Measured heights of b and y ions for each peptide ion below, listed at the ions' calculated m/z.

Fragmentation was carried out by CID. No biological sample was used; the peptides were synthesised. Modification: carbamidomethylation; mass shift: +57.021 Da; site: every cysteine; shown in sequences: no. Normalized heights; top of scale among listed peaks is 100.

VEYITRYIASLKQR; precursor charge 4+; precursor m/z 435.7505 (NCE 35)
152.092, 0.1 y2²⁺
175.119, 0.4 y1
211.134, 0.1 y5³⁺
216.140, 0.1 y3²⁺
229.118, 5.6 b2
234.813, 0.1 y6³⁺
272.508, 0.2 y7³⁺
272.682, 0.2 y4²⁺
303.178, 0.3 y2
316.198, 0.2 y5²⁺
326.863, 0.1 y8³⁺
351.716, 0.3 y6²⁺
378.896, 0.6 y9³⁺
381.711, 0.4 b6²⁺
392.182, 0.6 b3
408.259, 0.3 y7²⁺
412.579, 1.6 y10³⁺
431.272, 0.1 y3
450.273, 3.9 y11³⁺
463.243, 0.1 b7²⁺
479.942, 0.1 b12³⁺
489.790, 0.5 y8²⁺
504.628, 100.0 y12³⁺
505.266, 100.0 b4
522.628, 0.1 b13³⁺
544.357, 0.1 y4
547.642, 32.8 y13³⁺
555.303, 0.1 b9²⁺
567.841, 0.1 y9²⁺
606.313, 0.1 b5
618.365, 1.0 y10²⁺
631.389, 0.2 y5
655.361, 0.1 b11²⁺
674.907, 0.4 y11²⁺
702.426, 0.4 y6
719.409, 0.1 b12²⁺
756.438, 0.1 y12²⁺
762.414, 0.1 b6
815.510, 0.1 y7
925.478, 0.1 b7
978.573, 0.1 y8
1038.562, 0.1 b8
1196.631, 0.1 b10

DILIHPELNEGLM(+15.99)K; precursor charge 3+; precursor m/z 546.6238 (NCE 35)
229.118, 10.8 b2
232.631, 0.1 y4²⁺
294.148, 0.1 y2
297.152, 0.6 y5²⁺
342.202, 3.8 b3
407.232, 0.2 y3
409.724, 0.1 b7²⁺
410.715, 0.1 y7²⁺
455.286, 0.6 b4
464.254, 1.4 y4
466.266, 0.6 b8²⁺
475.237, 0.1 y8²⁺
523.763, 1.6 y9²⁺
587.809, 0.5 b10²⁺
592.292, 3.9 y10²⁺
592.345, 3.9 b5
593.296, 1.3 y5
616.320, 0.1 b11²⁺
648.834, 19.0 y11²⁺
705.376, 100.0 y12²⁺
707.339, 2.6 y6
746.379, 0.2 b13²⁺
818.441, 0.2 b7
820.423, 0.2 y7
931.525, 0.1 b8
1045.568, 0.1 b9
1046.519, 0.7 y9

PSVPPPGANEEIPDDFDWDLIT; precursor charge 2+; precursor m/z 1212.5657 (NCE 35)
346.234, 0.1 y3
381.213, 0.2 b4
461.261, 0.6 y4
478.266, 1.2 b5
575.319, 0.7 b6
632.340, 0.8 b7
647.340, 1.2 y5
703.377, 2.2 b8
762.367, 1.1 y6
817.420, 1.6 b9
909.435, 2.0 y7
946.463, 4.6 b10
1024.462, 0.5 y8
1075.505, 12.7 b11
1139.489, 4.0 y9
1188.589, 100.0 b12
1236.542, 64.5 y10
1285.642, 1.6 b13
1349.626, 7.7 y11
1400.669, 2.5 b14
1478.669, 2.1 y12
1515.696, 3.0 b15
1607.711, 1.2 y13
1662.765, 3.0 b16
1721.754, 1.7 y14
1777.792, 1.5 b17
1792.791, 0.4 y15
1849.813, 0.1 y16
1946.865, 0.3 y17

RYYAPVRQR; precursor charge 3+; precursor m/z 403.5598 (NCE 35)
152.092, 0.3 y2²⁺
175.119, 8.5 y1
230.143, 0.2 y3²⁺
242.121, 0.5 b3²⁺
279.677, 2.9 y4²⁺
303.178, 4.0 y2
320.172, 3.9 b2
326.166, 100.0 b5²⁺
363.722, 5.3 y6²⁺
445.254, 7.5 y7²⁺
453.751, 9.6 b7²⁺
459.279, 3.8 y3
483.235, 9.9 b3
517.780, 6.6 b8²⁺
526.785, 13.0 y8²⁺
554.272, 9.6 b4
558.347, 1.1 y4
651.325, 0.1 b5
655.400, 0.8 y5
726.437, 0.4 y6
750.393, 0.6 b6

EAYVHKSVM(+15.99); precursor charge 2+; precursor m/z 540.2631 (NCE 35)
166.053, 11.2 y1
201.087, 7.5 b2
265.122, 4.7 y2
309.157, 10.3 y5²⁺
352.154, 2.7 y3
358.692, 11.6 y6²⁺
364.150, 23.0 b3
408.206, 1.3 b7²⁺
440.223, 70.2 y7²⁺
457.740, 2.8 b8²⁺
463.219, 7.4 b4
475.742, 22.5 y8²⁺
480.249, 34.1 y4
600.278, 14.5 b5
617.308, 100.0 y5
716.376, 37.5 y6
728.373, 4.5 b6
815.405, 3.1 b7
879.439, 14.1 y7
914.473, 13.4 b8
950.476, 0.1 y8

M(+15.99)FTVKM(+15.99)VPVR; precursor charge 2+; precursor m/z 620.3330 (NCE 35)
175.119, 3.9 y1
274.187, 8.9 y2
295.111, 35.4 b2
312.165, 10.8 b5²⁺
371.240, 60.1 y3
373.223, 22.9 y6²⁺
396.159, 17.4 b3
422.757, 20.0 y7²⁺
435.217, 9.0 b7²⁺
470.309, 42.0 y4
473.281, 54.2 y8²⁺
495.227, 18.4 b4
533.277, 26.9 b9²⁺
546.815, 55.5 y9²⁺
623.322, 1.3 b5
745.439, 100.0 y6
770.358, 16.6 b6
844.507, 38.8 y7
869.426, 50.3 b7
945.555, 52.1 y8
966.479, 3.9 b8
1065.547, 25.7 b9
1092.623, 17.6 y9

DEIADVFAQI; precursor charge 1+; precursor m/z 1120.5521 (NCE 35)
331.198, 0.2 y3
358.161, 2.0 b3
429.198, 2.2 b4
478.266, 6.3 y4
544.225, 6.1 b5
577.334, 2.8 y5
643.293, 36.5 b6
692.361, 3.7 y6
763.398, 4.4 y7
790.362, 51.2 b7
861.399, 87.4 b8
876.483, 7.1 y8
989.457, 100.0 b9
1005.525, 1.5 y9

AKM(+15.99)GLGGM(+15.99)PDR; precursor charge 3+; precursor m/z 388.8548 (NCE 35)
175.119, 100.0 y1
194.103, 23.0 y3²⁺
200.139, 13.8 b2
259.144, 5.3 b5²⁺
267.621, 26.0 y4²⁺
287.655, 2.9 b6²⁺
290.146, 10.8 y2
296.131, 12.8 y5²⁺
316.165, 4.9 b7²⁺
324.642, 39.8 y6²⁺
347.175, 7.3 b3
381.184, 14.7 y7²⁺
387.199, 0.3 y3
389.683, 0.2 b8²⁺
404.196, 3.6 b4
409.695, 7.4 y8²⁺
438.209, 1.0 b9²⁺
483.213, 52.3 y9²⁺
495.723, 6.0 b10²⁺
517.280, 19.8 b5
534.234, 11.6 y4
547.260, 10.6 y10²⁺
574.302, 9.7 b6
591.255, 5.8 y5
631.323, 20.6 b7
648.277, 15.0 y6
761.361, 0.7 y7
778.359, 7.6 b8
818.383, 0.3 y8
875.411, 0.1 b9
965.418, 0.1 y9

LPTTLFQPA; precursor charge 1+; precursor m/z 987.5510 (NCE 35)
312.192, 0.2 b3
315.166, 0.5 y3
413.239, 2.5 b4
462.235, 0.7 y4
526.324, 6.9 b5
575.319, 0.7 y5
673.392, 11.8 b6
676.366, 1.4 y6
777.414, 0.5 y7
801.451, 100.0 b7
874.467, 0.8 y8
898.503, 5.7 b8

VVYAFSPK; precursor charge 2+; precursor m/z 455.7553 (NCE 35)
147.113, 0.1 y1
199.144, 26.5 b2
244.166, 0.6 y2
275.155, 0.1 y5²⁺
331.198, 3.4 y3
356.687, 4.8 y6²⁺
362.207, 3.8 b3
406.221, 0.8 y7²⁺
433.245, 4.6 b4
478.266, 6.9 y4
549.303, 7.9 y5
580.313, 2.2 b5
667.345, 0.5 b6
712.366, 100.0 y6
764.398, 0.1 b7
811.435, 1.7 y7